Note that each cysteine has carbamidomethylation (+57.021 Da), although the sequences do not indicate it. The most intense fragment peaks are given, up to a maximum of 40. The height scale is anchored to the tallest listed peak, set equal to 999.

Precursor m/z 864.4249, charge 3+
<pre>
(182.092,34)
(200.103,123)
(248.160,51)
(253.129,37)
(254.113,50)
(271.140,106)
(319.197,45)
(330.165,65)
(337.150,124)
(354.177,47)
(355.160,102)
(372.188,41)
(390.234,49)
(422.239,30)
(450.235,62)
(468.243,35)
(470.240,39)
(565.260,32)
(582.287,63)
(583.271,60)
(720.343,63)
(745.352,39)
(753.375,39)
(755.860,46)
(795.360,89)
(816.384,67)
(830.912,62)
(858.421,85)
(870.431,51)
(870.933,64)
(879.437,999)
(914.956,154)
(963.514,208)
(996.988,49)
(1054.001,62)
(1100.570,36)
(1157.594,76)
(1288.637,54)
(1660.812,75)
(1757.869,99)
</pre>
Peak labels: {"879.437": "y16^2", "963.514": "y9", "914.956": "y17^2", "200.103": "b2", "271.140": "b3", "355.160": "b4-NH3", "1757.869": "y16", "858.421": "precursor-H2O^3", "1157.594": "y11", "1660.812": "y15", "816.384": "b8-H2O", "330.165": "int(TLD)", "870.933": "y16-H2O^2 iso1", "582.287": "b6-H2O", "1054.001": "y19^2", "830.912": "y15^2", "583.271": "b6-NH3", "1288.637": "y12", "248.160": "y2", "870.431": "y16-H2O^2", "254.113": "b3-NH3", "390.234": "y4", "354.177": "b4-H2O", "319.197": "y3", "372.188": "b4", "470.240": "int(PPFQ)", "745.352": "b7-H2O", "753.375": "y7", "253.129": "b3-H2O", "1100.570": "y10", "468.243": "b5-NH3", "182.092": "b2-H2O"}
Candidate peptides: {"QAATLDYAPPFQMGHPLSFEAATK": "99%"}
Calculated monoisotopic mass: 2590.2526 Da; Bonds covered: 15 of 23; From protein: Aspartate aminotransferase family protein (aptA, Q0KEZ8); Neutral mass: 2590.253 Da; Residues the ladder does not order: Q1-A2, D6-Y7, P10-Q12, P16-L17, S18-E20, T23-K24

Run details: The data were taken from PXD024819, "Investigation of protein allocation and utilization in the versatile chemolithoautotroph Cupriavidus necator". This sample is of Cupriavidus necator H16 origin. Recorded for this sample: strain: H16 (DSM 428); genome: GCA_000009285.2; material: whole cells; setting: chemostat steady state; medium: minimal medium, ammonium limitation (fructose carbon source); dilution rate: 0.20 per hour. Enzyme used for proteolysis: trypsin. Mass spectrometer: Q Exactive HF. Fragmentation method: HCD.